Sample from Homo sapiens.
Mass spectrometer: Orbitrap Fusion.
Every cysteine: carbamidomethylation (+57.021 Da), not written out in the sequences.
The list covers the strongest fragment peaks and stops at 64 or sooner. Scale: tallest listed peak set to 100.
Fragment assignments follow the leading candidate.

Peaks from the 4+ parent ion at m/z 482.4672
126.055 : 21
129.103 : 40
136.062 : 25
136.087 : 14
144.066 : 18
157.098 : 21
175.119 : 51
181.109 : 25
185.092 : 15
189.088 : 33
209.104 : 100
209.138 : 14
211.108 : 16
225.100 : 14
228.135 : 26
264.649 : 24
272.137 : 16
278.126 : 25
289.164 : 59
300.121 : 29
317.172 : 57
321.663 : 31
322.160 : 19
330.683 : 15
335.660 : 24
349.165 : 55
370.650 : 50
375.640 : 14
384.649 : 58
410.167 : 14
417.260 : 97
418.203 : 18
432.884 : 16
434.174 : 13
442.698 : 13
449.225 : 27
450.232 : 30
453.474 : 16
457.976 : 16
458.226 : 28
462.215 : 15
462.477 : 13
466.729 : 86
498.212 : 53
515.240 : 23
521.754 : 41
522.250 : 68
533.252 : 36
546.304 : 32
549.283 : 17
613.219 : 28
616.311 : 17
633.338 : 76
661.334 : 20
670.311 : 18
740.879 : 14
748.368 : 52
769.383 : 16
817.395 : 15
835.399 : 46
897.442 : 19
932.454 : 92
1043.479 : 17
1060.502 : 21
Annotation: 175.119 y1+ +R, 289.164 y2+ +N, 417.260 y3+ +K, 546.304 y4+ +E, 633.338 y5+ +S, 317.172 y5++, 748.368 y6+ +D, 835.399 y7+ +S, 418.203 y7++, 932.454 y8+ +P, 466.729 y8++, 1060.502 y9+ +Q, 432.884 y11+++ +HV, 209.104 b2+ +HA, 384.649 b7++, 498.212 b9++ +VQ, 272.137 y2-NH3+, 264.649 y4-H2O++, 616.311 y5-NH3+, 817.395 y7-H2O+, 1043.479 y9-NH3+, 521.754 y9-H2O++, 522.250 y9-NH3++, 278.126 b3-H3PO4+, 349.165 b4-H3PO4+, 533.252 b6-H3PO4+, 613.219 b6-H2O+, 670.311 b7-H3PO4+, 335.660 b7-H3PO4++, 375.640 b7-H2O++, 769.383 b8-H3PO4+, 897.442 b9-H3PO4+, 449.225 b9-H3PO4++, 181.109 a2+, 457.976 prec-H3PO4++++, 157.098 PS-CO internal, 185.092 PS internal, 225.100 SH internal, 228.135 VQ internal, 300.121 PSD internal, 549.283 PSHVQ internal, 458.226 prec-H3PO4++++ M+1
Matches: {"HAS(+79.97)APSHVQPSDSEKNR": 0.90, "HASAPS(+79.97)HVQPSDSEKNR": 0.10}
Formula: C75H120N27O31P
Calculated monoisotopic mass: 1925.8381 Da
Precursor mass error: +0.8 ppm
Share of listed intensity explained: 77%
Backbone bonds with an ion: 12 of 16
Source protein: TBC1 domain family member 4 (TBC1D4, O60343)
Location: 339-355
Protein's organism: Homo sapiens
Observed mass: 1925.840 Da